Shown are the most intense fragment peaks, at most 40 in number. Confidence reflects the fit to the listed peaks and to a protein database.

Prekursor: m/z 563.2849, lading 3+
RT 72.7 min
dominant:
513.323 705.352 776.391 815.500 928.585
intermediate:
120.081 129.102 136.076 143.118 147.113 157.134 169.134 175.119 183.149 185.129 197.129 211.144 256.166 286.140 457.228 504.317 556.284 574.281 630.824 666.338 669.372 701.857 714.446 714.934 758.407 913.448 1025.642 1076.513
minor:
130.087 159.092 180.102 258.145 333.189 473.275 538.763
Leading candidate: DGLAALAYHAGLSDSAR
Probability: 99%
Modified residues: none; Theoretical neutral mass: 1686.8325 Da; Precursor mass error: +0.2 ppm; Intensity explained: 39%; Backbone bonds with an ion: 11 of 16; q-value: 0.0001; Organism: Homo sapiens
Marked peaks:
ion	m/z
Y immonium	136.076
y1	175.119
internal LAA	256.166
a3	258.145
b3	286.140
y3	333.189
y9^2	457.228
y10^2	538.763
y11^2	574.281
y12^2	630.824
y13^2	666.338
y14^2	701.857
y7	705.352
y15^2	758.407
y8	776.391
y9	913.448
y10	1076.513

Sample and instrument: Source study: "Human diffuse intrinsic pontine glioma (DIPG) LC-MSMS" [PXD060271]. This sample is of Homo sapiens origin. Sample details: material: cells; extract: anti-Flag immunoprecipitation. Digestion enzyme: trypsin. Acquisition: HCD on Q Exactive HF.